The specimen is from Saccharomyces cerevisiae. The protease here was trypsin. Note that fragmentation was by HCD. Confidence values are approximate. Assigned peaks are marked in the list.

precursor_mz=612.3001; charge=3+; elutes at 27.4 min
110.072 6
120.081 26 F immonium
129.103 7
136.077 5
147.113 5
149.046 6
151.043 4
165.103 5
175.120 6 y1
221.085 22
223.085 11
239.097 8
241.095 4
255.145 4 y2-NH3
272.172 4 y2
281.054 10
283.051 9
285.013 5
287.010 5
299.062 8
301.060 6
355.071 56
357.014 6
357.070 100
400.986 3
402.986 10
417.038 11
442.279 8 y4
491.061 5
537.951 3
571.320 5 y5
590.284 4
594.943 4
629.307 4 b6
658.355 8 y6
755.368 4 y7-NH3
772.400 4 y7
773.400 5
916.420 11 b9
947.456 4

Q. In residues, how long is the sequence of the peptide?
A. Residues: 17.

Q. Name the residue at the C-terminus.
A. Arginine, i.e. R.

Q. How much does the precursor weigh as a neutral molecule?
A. It is 1833.878 Da, since (m/z − 1.00728) × 3 gives that value.

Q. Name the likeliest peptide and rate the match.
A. GRVNDSTADFNSEGLPR, probability 99%

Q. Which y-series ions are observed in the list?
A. y1, y2, y4, y5, y6 and y7.